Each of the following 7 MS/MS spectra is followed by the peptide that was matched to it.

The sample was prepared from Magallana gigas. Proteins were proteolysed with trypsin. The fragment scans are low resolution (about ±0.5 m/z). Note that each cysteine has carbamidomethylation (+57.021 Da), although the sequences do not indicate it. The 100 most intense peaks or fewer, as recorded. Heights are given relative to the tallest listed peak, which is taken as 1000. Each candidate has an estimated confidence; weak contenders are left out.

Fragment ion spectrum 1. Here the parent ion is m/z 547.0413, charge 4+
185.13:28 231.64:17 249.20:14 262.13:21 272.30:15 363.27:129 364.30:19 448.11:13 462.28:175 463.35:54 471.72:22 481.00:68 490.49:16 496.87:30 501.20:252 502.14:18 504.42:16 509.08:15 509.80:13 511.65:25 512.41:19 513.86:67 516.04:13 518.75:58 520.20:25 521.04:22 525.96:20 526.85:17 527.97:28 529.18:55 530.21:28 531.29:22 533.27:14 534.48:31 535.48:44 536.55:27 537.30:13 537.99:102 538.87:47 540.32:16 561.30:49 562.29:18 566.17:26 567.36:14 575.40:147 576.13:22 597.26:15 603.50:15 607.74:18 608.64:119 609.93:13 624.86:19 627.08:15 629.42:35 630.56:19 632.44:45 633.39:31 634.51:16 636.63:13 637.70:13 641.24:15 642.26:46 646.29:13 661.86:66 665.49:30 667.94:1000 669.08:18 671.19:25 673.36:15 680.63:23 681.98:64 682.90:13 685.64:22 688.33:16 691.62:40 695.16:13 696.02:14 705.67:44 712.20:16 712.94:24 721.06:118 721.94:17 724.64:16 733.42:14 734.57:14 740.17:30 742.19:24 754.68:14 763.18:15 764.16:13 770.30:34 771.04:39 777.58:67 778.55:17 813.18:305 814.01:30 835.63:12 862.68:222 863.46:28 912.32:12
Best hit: IAPDLTDRDKEDIAAVVTSR, probability 0.99
Ion assignments: y2 (262.13); y3 (363.27); y4 (462.28); y5 (561.30); y6 (632.44); y18(3+) (667.94); b2 (185.13); b14(2+) (777.58); b15(2+) (813.18); b16(2+) (862.68); b16(3+) (575.40); b17(3+) (608.64); y3 13C (364.30); y4 13C (463.35); y5 13C (562.29)

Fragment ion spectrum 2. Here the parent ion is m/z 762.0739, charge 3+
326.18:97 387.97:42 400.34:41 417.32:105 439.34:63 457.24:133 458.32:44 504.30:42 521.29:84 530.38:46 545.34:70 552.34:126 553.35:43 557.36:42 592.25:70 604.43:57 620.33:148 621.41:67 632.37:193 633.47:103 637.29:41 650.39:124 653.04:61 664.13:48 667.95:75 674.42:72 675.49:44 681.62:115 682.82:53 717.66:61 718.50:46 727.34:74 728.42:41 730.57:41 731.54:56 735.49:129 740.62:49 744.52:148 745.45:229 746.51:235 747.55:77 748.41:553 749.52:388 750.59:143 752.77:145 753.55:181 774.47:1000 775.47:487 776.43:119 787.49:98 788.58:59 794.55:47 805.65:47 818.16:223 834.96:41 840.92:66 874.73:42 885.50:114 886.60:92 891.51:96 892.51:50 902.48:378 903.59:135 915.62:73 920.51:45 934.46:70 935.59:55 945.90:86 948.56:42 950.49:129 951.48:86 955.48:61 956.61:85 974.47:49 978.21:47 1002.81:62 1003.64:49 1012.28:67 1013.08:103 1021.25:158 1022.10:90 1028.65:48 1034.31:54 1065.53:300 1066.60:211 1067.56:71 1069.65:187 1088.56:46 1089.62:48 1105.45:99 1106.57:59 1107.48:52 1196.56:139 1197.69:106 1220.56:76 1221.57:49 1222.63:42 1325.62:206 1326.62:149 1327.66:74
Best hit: ELPNPVIPVEMYQPFIQAAK, probability 0.99
Ion assignments: y4 (417.32); y5 (530.38); y7 (774.47); y8 (902.48); y9 (1065.53); y10 (1196.56); y11 (1325.62); y14(2+) (818.16); b6 (650.39); b10 (1088.56); b16(2+) (934.46); y8-17 (885.50); b6-18 (632.37); b7-18 (745.45); b6-18 13C (633.47); y7 13C (775.47); y8 13C (903.59); y9 13C (1066.60); y10 13C (1197.69); y11 13C (1326.62)

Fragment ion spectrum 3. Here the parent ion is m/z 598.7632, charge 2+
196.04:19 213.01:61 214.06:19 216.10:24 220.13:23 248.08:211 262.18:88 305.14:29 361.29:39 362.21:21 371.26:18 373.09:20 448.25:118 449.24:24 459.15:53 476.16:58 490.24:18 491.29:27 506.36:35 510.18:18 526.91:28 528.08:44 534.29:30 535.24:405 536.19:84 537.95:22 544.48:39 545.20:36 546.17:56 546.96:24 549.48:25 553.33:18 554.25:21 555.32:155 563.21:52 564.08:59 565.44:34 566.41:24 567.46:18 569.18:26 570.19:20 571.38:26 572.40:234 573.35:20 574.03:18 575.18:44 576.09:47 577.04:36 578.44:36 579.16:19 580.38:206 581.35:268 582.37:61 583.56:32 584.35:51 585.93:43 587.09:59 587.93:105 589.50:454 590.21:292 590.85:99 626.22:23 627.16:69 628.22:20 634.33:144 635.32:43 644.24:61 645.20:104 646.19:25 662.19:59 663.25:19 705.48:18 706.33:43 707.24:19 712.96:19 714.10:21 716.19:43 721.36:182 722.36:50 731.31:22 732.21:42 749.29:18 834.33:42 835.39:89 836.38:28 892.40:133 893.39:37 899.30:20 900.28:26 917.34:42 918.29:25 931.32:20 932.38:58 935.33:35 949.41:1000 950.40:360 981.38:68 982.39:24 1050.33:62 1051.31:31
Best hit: SCGGNSVSSVDK, probability 0.99
Ion assignments: y2 (262.18); y4 (448.25); y5 (535.24); y6 (634.33); y7 (721.36); y8 (835.39); y9 (892.40); y10 (949.41); y11(2+) (555.32); b2 (248.08); b3 (305.14); b5 (476.16); b6 (563.21); b7 (662.19); b8 (749.29); b10 (935.33); b11 (1050.33); y10-17 (932.38); b5-17 (459.15); b6-18 (545.20); b6-17 (546.17); b7-18 (644.24); b7-17 (645.20); b8-18 (731.31); b8-17 (732.21); b10-18 (917.34); a2 (220.13); p-18(2+) (589.50); y4 13C (449.24); y5 13C (536.19); y6 13C (635.32); b7-17 13C (646.19); b7 13C (663.25); y7 13C (722.36); y9 13C (893.39); y10 13C (950.40); b11 13C (1051.31)

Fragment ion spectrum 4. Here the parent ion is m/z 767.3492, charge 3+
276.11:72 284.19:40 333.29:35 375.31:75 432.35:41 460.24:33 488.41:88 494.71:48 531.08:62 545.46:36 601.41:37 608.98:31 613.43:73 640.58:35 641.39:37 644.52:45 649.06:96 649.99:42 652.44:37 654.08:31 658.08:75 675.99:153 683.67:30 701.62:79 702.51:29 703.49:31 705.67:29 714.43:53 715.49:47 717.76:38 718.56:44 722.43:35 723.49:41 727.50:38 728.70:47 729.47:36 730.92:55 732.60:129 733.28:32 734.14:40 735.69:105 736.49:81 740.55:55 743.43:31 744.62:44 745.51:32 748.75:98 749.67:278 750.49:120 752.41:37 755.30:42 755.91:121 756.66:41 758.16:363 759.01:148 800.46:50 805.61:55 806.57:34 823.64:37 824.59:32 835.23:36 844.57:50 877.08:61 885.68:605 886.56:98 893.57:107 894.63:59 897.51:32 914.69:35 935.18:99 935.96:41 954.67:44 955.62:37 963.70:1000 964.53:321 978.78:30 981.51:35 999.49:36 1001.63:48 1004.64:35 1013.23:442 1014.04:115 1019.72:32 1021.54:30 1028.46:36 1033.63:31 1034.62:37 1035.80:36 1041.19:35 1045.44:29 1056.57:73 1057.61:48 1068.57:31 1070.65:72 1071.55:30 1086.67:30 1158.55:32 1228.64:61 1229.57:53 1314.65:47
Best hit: DCVGVCNSEIDHSLTPNLNR, probability 0.90
Ion assignments: y5 (613.43); y6 (714.43); y13(2+) (748.75); y15(2+) (885.68); y16(2+) (935.18); y17(2+) (963.70); y18(2+) (1013.23); y18(3+) (675.99); b2 (276.11)

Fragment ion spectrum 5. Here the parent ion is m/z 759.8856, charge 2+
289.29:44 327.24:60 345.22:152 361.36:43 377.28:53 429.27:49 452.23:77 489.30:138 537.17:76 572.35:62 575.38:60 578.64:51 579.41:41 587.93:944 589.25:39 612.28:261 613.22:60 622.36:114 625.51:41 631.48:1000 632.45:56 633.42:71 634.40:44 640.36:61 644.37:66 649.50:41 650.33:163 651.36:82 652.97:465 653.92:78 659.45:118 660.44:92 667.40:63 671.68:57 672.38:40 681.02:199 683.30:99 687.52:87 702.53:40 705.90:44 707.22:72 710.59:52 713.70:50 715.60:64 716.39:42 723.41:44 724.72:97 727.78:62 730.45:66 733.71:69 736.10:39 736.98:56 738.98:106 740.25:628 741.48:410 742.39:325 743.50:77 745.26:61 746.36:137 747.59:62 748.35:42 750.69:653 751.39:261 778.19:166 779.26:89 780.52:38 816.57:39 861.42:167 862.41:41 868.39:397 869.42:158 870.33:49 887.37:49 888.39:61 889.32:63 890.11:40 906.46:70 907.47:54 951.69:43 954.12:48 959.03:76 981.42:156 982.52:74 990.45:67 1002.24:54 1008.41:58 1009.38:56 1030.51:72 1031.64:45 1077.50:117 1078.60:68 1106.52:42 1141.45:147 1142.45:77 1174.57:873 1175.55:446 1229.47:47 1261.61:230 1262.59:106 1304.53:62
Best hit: ASVSPSEDSGLGATIK, probability 0.99
Ion assignments: y3 (361.36); y5 (489.30); y7 (659.45); y8 (746.36); y9 (861.42); y10 (990.45); y11 (1077.50); y12 (1174.57); y12(2+) (587.93); y13 (1261.61); y13(2+) (631.48); y14(2+) (681.02); b4 (345.22); b11 (1030.51); y13-18(2+) (622.36); b4-18 (327.24); b7-18 (640.36); p-18(2+) (750.69); y9 13C (862.41); b11 13C (1031.64); y11 13C (1078.60); y12 13C (1175.55); y13 13C (1262.59)

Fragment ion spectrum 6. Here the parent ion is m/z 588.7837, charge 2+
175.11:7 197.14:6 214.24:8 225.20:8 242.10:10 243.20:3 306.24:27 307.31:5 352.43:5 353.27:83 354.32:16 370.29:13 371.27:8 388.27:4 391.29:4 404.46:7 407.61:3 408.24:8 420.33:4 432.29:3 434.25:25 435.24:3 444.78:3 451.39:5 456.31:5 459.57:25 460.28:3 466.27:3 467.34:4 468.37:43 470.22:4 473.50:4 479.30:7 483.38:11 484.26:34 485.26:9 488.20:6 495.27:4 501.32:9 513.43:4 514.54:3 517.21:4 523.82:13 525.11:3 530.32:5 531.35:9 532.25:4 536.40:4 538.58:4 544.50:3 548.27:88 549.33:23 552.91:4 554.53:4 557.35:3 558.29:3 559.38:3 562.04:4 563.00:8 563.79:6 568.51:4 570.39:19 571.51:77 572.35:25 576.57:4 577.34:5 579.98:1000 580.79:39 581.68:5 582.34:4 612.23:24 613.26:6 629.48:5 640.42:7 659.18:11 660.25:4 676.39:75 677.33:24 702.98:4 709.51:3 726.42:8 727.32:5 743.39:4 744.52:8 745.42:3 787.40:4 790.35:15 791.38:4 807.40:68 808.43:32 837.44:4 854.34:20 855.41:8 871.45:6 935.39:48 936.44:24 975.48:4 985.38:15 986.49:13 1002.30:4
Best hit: QIQMQNQMR, probability 0.99
Ion assignments: y2 (306.24); y3 (434.25); y4 (548.27); y5 (676.39); y6 (807.40); y7 (935.39); y7(2+) (468.37); b3-17 (353.27); b4-17 (484.26); b5-17 (612.23); b7-17 (854.34); p-18(2+) (579.98); b3-17 13C (354.32); y3 13C (435.24); b4-17 13C (485.26); y4 13C (549.33); b5-17 13C (613.26); y5 13C (677.33); y6 13C (808.43); b7-17 13C (855.41); y7 13C (936.44)

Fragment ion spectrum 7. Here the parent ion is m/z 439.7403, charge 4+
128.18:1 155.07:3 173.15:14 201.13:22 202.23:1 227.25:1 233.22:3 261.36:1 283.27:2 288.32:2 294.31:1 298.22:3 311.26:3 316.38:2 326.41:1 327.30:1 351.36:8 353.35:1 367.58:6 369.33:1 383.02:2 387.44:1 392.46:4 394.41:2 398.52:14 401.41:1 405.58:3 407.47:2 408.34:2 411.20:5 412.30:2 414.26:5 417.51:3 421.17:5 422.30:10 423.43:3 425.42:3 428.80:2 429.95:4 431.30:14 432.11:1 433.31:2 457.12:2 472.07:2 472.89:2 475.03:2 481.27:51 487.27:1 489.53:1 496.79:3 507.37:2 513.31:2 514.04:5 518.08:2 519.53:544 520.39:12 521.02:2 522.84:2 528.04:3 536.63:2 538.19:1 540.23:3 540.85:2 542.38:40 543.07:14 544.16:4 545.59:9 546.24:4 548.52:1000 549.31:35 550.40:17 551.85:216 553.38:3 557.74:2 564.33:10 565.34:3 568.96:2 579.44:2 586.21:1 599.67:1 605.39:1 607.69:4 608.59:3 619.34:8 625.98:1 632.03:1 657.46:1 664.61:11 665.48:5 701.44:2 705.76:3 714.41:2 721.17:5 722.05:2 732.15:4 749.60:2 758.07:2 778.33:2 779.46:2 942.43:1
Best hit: LSDLLDRLEHGVNFK, probability 0.99
Ion assignments: y12(3+) (481.27); y14(3+) (548.52); b2 (201.13); b5 (542.38); y13(3+) or b9-18(2+) (519.53)